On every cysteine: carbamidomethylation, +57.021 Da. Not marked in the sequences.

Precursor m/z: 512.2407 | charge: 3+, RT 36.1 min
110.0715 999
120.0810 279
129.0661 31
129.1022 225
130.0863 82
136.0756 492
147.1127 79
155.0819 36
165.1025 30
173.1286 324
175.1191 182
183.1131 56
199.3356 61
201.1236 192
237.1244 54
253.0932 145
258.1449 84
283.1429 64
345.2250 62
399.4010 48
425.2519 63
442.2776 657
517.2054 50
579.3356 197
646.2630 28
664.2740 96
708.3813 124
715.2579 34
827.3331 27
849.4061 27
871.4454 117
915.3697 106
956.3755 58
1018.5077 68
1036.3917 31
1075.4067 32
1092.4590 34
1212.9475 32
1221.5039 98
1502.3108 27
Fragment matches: 110.0715: Imm-H, 442.2776: y4+, 136.0756: Imm-Y, 120.0810: Imm-F, 579.3356: y5+, 175.1191: y1+, 253.0932: b2+, 708.3813: y6+, 871.4454: y7+, 664.2740: b5+, 1018.5077: y8+, 425.2519: y4-NH3+, 345.2250: y3+, 956.3755: b7+, 517.2054: b4+, 155.0819: int. PG, 646.2630: b5-H2O+, 827.3331: b6+
Peptide: HDTYFYEHPGLR
Probability correct: 99%
PTMs: none; Formula: C71H95N19O20; Mass error: +0.1 ppm; Share of listed intensity explained: 68%; Bond coverage: 8 of 11; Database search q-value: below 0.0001; Protein: Putative immunoglobulin domain superfamily (Sensory guidance protein) (A0A3Q0KT09); Taxon: Schistosoma mansoni; Neutral mass: 1533.700 Da; Stretches of unproven order: H1-D2, T3-Y4, G10-L11

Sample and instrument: Species sampled: Schistosoma mansoni. Experimental condition: material: esophageal fragment; time: adult, 45 days after mouse infection. The proteins were cleaved with trypsin.